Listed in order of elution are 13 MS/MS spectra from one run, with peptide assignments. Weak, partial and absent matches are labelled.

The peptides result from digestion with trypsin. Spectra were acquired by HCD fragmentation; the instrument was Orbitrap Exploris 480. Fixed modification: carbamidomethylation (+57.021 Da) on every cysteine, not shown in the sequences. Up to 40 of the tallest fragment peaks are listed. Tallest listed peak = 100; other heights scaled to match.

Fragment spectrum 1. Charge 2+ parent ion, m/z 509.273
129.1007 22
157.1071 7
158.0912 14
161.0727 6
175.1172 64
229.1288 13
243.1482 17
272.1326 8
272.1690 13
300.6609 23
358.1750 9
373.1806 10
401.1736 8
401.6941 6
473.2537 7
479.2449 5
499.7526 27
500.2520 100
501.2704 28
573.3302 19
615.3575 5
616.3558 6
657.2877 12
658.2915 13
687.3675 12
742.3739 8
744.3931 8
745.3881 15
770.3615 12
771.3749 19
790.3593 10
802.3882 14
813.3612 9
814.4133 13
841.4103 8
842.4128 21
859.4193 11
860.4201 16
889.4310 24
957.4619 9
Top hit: RDEQGALAR isolated at M+2 (99%)
Chemical formula: C40H70N16O15
Calculated mass: 1014.5207 Da
Bond coverage: 5 of 8
Fragment ions: 500.25 (precursor-NH3++ M+1); 175.12 (y1); 499.75 (precursor-NH3++); 842.41 (b8 M+1); 860.42 (y8 M+1); 158.09 (y1-NH3); 658.29 (b6 M+1); 229.13 (y2-NH3); 657.29 (b6); 859.42 (y8); 373.18 (a3); 744.39 (y7); 841.41 (b8); 272.13 (b2); 401.17 (b3); 157.11 (y1-H2O); 616.36 (y6 M+1); 615.36 (y6)

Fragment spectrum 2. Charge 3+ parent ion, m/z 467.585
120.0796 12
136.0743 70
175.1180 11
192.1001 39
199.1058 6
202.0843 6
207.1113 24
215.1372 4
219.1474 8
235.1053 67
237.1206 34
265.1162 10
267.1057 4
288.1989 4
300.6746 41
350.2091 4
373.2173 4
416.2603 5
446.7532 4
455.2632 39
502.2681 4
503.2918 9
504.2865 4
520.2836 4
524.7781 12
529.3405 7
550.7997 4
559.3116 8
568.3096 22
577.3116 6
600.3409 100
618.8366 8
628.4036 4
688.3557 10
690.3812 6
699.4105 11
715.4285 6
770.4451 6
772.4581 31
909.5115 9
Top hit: YTPEHGSVLQIR isolated at M+1 (99%)
Chemical formula: C62H98N18O19
Calculated mass: 1398.7256 Da
Bond coverage: 10 of 11
Fragment ions: 136.07 (imm(Y)); 455.26 (y8++); 237.12 (a2); 772.46 (y7); 568.31 (y10++); 175.12 (y1); 265.12 (b2); 909.51 (y8); 618.84 (y11++); 559.31 (y10-H2O++); 529.34 (y4); 715.43 (y6); 416.26 (y3); 628.40 (y5); 446.75 (y8-NH3++); 288.20 (y2)

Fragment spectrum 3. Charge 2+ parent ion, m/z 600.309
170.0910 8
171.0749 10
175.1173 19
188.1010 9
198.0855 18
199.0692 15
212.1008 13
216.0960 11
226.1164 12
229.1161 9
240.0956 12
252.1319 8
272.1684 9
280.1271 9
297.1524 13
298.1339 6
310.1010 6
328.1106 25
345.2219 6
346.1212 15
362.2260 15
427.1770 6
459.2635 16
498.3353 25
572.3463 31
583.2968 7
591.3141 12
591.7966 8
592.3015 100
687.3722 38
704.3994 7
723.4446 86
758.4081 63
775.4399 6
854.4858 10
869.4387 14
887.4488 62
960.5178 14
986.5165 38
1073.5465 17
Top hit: QE(-18.01)ANALTFAPR (90%)
Chemical formula: C53H82N16O16
Calculated mass: 1198.6095 Da
Bond coverage: 6 of 10
Fragment ions: 758.41 (y7-NH3); 687.37 (y6-NH3); 175.12 (y1); 960.52 (y9); 212.10 (a2); 240.10 (b2); 591.31 (y5); 272.17 (y2); 591.80 (precursor-NH3++); 704.40 (y6); 775.44 (y7)

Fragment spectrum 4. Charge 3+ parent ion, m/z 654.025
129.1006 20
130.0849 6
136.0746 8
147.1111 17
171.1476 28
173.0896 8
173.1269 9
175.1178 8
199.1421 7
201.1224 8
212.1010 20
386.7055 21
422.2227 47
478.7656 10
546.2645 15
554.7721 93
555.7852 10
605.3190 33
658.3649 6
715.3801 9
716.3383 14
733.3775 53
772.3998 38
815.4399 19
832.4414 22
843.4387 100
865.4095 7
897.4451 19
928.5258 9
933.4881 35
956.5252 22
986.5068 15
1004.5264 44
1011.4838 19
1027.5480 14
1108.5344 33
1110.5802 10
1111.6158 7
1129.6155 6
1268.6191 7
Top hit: IAVLNYQMALLES(-18.01)DAAKK (10%); IAVLNYQMALLE(-18.01)SDAAKK (10%); IAVLNYQMALLESD(-18.01)AAKK (10%); something unlisted (70%)
Too few site-determining ions to place the modification firmly.
Fragment ions (best match): 843.44 (y8); 422.22 (y8++); 1004.53 (b9); 933.49 (b8); 956.53 (y9); 129.10 (y1-H2O); 147.11 (y1); 986.51 (b9-H2O); 1027.55 (y10); 478.77 (y9++); 136.07 (imm(Y)); 130.08 (y1-NH3)

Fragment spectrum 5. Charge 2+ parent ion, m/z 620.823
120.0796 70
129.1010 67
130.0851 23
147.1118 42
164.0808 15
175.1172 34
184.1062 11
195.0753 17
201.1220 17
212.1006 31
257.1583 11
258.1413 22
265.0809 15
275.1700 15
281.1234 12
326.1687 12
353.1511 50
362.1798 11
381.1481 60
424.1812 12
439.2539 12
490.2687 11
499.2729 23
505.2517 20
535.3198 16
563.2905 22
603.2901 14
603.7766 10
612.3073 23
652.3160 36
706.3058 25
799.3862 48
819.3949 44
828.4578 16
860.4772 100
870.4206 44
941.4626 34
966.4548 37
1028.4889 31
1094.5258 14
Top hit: N(+0.98)GAHPLDLFQK (98%)
Chemical formula: C56H85N15O17
Calculated mass: 1239.6248 Da
Bond coverage: 6 of 10
Fragment ions: 860.48 (y7); 120.08 (imm(F)); 129.10 (y1-H2O); 381.15 (b4); 353.15 (a4); 819.39 (b8); 147.11 (y1); 966.45 (b9); 706.31 (b7); 612.31 (precursor-NH3++); 130.09 (y1-NH3); 499.27 (y8++); 258.14 (y2-NH3); 535.32 (y4); 275.17 (y2); 1094.53 (b10); 439.25 (PLDL internal); 326.17 (PLD internal); 490.27 (y8-H2O++); 257.16 (y2-H2O)

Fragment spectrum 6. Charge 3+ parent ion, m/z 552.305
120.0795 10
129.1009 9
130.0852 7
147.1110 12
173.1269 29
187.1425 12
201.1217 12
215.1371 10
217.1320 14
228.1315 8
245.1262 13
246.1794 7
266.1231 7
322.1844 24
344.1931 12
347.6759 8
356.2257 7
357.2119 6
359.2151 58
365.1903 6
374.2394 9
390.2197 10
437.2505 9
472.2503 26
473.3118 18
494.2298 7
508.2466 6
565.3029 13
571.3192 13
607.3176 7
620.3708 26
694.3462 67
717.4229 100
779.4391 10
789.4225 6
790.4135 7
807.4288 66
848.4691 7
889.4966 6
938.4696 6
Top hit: none found

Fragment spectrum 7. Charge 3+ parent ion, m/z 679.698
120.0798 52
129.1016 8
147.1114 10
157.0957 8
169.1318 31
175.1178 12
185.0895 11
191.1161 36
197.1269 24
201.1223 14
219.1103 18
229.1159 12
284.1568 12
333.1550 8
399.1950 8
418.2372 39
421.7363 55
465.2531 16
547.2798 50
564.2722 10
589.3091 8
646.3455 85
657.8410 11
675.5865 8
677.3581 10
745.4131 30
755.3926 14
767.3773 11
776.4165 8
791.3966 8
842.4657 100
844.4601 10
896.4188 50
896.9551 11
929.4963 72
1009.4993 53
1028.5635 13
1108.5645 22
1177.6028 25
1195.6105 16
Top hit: AFNPSHLEIVSPVVEGSVR (99%)
Chemical formula: C91H145N25O28
Calculated mass: 2036.0691 Da
Bond coverage: 12 of 18
Fragment ions: 842.47 (y8); 646.35 (y6); 929.50 (y9); 421.74 (y8++); 1009.50 (b9); 120.08 (imm(F)); 896.42 (b8); 547.28 (y5); 418.24 (y4); 191.12 (a2); 169.13 (PV-CO internal); 745.41 (y7); 197.13 (PV internal); 1108.56 (b10); 219.11 (b2); 465.25 (y9++); 1195.61 (b11); 201.12 (VE-CO internal); 1028.56 (y10); 284.16 (VSP internal); 229.12 (VE internal); 175.12 (y1); 767.38 (b7); 185.09 (PS internal); 677.36 (PSHLEI internal); 564.27 (PSHLE internal); 157.10 (PS-CO internal); 333.16 (b3)

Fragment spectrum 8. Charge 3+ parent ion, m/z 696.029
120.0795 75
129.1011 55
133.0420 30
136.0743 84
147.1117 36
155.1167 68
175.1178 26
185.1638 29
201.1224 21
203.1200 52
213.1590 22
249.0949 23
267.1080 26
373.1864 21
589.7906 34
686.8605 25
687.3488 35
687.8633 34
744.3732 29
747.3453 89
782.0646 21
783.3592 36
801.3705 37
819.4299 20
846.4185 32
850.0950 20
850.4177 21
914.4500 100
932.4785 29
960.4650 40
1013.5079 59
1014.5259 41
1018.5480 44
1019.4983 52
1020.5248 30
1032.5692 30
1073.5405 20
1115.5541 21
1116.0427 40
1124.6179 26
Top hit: unassigned

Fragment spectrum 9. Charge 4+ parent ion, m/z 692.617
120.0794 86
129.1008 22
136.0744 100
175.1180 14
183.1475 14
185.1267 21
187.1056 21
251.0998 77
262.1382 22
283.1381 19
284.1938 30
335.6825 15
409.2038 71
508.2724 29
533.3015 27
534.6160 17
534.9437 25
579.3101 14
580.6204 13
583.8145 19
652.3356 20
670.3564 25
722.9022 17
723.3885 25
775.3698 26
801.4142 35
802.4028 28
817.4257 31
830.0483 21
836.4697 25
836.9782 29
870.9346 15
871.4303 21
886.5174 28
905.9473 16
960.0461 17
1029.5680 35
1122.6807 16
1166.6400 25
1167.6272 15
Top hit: SSERPLFLVHPIEGSTTVFHSLASR (85%); something unlisted (15%)
Chemical formula: C124H195N35O37
Calculated mass: 2766.4453 Da
Bond coverage: 6 of 24
Fragment ions: 120.08 (imm(F)); 801.41 (y15++); 1029.57 (b9); 817.43 (b7); 533.30 (y5); 670.36 (b6); 1166.64 (b10); 652.34 (b6-H2O); 583.81 (b10++); 534.62 (y15+++); 335.68 (b6++); 175.12 (y1)

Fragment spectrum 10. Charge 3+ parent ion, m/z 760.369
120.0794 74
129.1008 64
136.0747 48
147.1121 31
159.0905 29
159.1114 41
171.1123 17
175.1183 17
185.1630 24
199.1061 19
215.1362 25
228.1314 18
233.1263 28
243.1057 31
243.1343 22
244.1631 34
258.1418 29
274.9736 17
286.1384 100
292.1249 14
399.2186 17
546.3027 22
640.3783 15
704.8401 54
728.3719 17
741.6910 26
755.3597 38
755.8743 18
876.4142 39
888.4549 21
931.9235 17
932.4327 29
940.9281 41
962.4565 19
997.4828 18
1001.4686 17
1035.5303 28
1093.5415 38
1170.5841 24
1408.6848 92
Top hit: DGLLENQTPEFFQDVCK(+14.02)PK (80%); DGLLENQTPEFFQD(+14.02)VCKPK (10%)
Too few site-determining ions to place the modification firmly.
Fragment ions (best match): 286.14 (b3); 1408.68 (y11); 120.08 (imm(F)); 129.10 (y1-H2O); 704.84 (y11++); 940.93 (y15++); 876.41 (y14++); 755.36 (y12++); 244.16 (y2); 147.11 (y1); 243.11 (NQ internal); 932.43 (y15-NH3++); 258.14 (a3); 1035.53 (y8); 215.14 (LE-CO internal); 546.30 (y4); 243.13 (LE internal); 888.45 (y7); 199.11 (TP internal); 997.48 (y16++); 931.92 (y15-H2O++); 399.22 (b4); 171.11 (GL internal)

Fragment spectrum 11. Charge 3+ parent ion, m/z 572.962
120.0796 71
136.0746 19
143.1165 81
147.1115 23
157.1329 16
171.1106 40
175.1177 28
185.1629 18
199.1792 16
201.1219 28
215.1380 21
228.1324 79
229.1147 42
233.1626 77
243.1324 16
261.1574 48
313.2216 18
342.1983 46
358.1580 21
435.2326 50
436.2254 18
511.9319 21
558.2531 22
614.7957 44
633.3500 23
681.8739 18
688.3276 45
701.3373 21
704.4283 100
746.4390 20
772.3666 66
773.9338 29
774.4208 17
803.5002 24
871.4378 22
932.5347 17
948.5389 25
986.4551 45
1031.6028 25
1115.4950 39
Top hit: GGILFLEDVAEHPYR isolated at M+1 (99%)
Chemical formula: C79H118N20O23
Calculated mass: 1714.8679 Da
Bond coverage: 10 of 14
Fragment ions: 143.12 (GI-CO internal); 228.13 (b3); 233.16 (LF-CO internal); 120.08 (imm(F)); 772.37 (y6); 435.23 (y3); 261.16 (LF internal); 688.33 (y11++); 986.46 (y8); 614.80 (y10++); 171.11 (GI internal); 1115.50 (y9); 175.12 (y1); 558.25 (y9++); 871.44 (y7); 215.14 (LE-CO internal); 701.34 (y5); 358.16 (LED internal); 136.07 (imm(Y)); 436.23 (y7++); 243.13 (LE internal)

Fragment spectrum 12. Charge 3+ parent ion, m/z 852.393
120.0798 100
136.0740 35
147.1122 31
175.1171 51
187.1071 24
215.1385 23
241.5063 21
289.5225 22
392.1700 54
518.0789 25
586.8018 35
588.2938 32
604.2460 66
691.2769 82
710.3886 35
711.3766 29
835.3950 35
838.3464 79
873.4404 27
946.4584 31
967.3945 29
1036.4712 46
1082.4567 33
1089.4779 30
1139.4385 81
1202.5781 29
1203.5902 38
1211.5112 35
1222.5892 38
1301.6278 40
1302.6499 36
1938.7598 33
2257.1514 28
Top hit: LEFGVFHDGSIVLGDEFSPDGCR isolated at M+2 (90%)
Chemical formula: C113H165N29O37S
Calculated mass: 2552.1642 Da
Bond coverage: 10 of 22
Fragment ions: 120.08 (imm(F)); 691.28 (y6); 1139.44 (y10); 838.35 (y7); 604.25 (y5); 392.17 (y3); 175.12 (y1); 1301.63 (b12); 1203.59 (b11 M+1); 1089.48 (b10); 967.39 (y8); 1202.58 (b11); 215.14 (a2)

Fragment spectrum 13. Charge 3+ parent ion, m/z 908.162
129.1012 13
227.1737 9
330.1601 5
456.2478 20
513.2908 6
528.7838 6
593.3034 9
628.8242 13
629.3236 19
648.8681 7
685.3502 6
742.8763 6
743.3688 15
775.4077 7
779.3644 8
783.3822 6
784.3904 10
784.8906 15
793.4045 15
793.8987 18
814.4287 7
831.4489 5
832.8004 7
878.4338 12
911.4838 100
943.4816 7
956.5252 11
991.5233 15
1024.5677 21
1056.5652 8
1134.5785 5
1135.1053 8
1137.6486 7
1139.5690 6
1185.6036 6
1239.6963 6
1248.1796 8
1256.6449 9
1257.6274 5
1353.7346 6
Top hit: KEGNASGVSLLEALDTILPPTRPTDK (90%)
Chemical formula: C118H200N32O41
Calculated mass: 2721.4549 Da
Bond coverage: 11 of 25
Fragment ions: 911.48 (y8); 1024.57 (y9); 456.25 (y8++); 629.32 (b13++ M+1); 743.37 (b8); 793.40 (b16++); 784.89 (b16-NH3++); 628.82 (b13++); 129.10 (y1-H2O); 784.39 (b16-H2O++); 593.30 (b12++); 227.17 (LL internal); 1256.64 (b13); 1056.57 (b11); 814.43 (y7); 943.48 (b10); 1137.65 (y10); 1185.60 (b12); 1353.73 (y12); 742.88 (b15++); 528.78 (b11++)